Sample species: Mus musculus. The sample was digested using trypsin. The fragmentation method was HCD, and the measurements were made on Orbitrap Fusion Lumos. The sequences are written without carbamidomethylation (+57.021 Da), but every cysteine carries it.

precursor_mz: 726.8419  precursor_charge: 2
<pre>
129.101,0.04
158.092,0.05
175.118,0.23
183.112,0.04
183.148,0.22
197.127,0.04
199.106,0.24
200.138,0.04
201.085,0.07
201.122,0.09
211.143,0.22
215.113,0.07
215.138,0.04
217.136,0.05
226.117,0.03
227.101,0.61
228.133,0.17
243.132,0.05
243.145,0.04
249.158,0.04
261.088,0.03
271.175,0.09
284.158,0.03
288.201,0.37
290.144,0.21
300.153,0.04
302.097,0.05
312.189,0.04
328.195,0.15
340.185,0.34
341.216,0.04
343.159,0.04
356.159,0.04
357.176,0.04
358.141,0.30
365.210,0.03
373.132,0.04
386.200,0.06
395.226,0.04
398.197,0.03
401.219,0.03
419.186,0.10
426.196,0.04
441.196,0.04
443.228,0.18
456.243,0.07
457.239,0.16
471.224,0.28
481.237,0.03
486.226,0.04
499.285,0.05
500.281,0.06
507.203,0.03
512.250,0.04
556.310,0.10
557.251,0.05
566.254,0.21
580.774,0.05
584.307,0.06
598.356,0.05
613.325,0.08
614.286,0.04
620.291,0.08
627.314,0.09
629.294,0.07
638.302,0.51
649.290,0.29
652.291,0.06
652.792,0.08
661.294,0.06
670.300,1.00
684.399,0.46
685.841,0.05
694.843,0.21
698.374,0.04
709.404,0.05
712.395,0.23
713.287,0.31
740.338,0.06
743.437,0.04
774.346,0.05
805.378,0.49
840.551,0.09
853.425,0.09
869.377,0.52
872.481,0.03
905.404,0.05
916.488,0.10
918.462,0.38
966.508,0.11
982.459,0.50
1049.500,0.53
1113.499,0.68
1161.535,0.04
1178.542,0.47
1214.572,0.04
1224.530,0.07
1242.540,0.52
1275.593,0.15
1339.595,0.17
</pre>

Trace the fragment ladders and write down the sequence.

Precursor m/z 726.8419 at 2+ works out to 1451.669 Da neutral mass.

y series, C-terminal residue first, counted from water plus a proton (19.018):
y1 175.118: +156.100 = R
y2 290.144: +115.026 = D
y3 419.186: +129.042 = E
y4 566.254: +147.068 = F
y5 713.287: +147.033 = M(+15.99)
y(n) 869.377: +156.090 = a gap (could be R, or G + V, in either order)
y(n) 982.459: +113.082 = L/I
y(n) 1113.499: +131.040 = M
y(n) 1242.540: +129.041 = E
y(n) 1339.595: +97.055 = P
MH+ exceeds the last y ion by 113.08, corresponding to L/I

Stepping through the b ions from the N-terminus, beginning from a proton (1.007):
b2 211.143: +210.136 = a gap (could be L/I + P, in either order)
b3 340.185: +129.042 = E
b4 471.224: +131.039 = M
b5 584.307: +113.083 = L/I

These singly charged ions give only part of the sequence: LPEML[156.090 Da]M[Oxidation]FEDR. L stands for leucine or isoleucine, which have the same mass.

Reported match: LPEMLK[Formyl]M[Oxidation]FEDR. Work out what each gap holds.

K[Formyl] weighs 156.090, for the gap of 156.090.
Peptide mass: 1451.679 Da (calculated).

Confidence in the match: good
Peak identities:
y(10)++: 670.300
y(8): 1113.499
y(8)-CH4SO: 1049.500
y(6): 869.377
y(9): 1242.540
y(10)-CH4SO++: 638.302
y(7): 982.459
y(6)-CH4SO: 805.378
y(9)-CH4SO: 1178.542
y(7)-CH4SO: 918.462
b(3): 340.185
y(5): 713.287
PEM internal: 358.141
y(5)-CH4SO: 649.290
b(4): 471.224
y(1): 175.118
a(2): 183.148
b(2): 211.143
y(2): 290.144
y(4): 566.254
parent-CH4SO++: 694.843
a(4): 443.228
y(10): 1339.595
y(10)-CH4SO: 1275.593
y(3): 419.186
a(5): 556.310
PEMLK[Formyl] internal: 627.314
y(9)-H2O: 1224.530
y(10)-H2O++: 661.294
b(5): 584.307
y(8)++: 557.251
y(1)-NH3: 158.092
PEMLK[Formyl]M[Oxidation] internal: 774.346
b(10)-CH4SO: 1214.572
a(3): 312.189
MLK[Formyl] internal: 401.219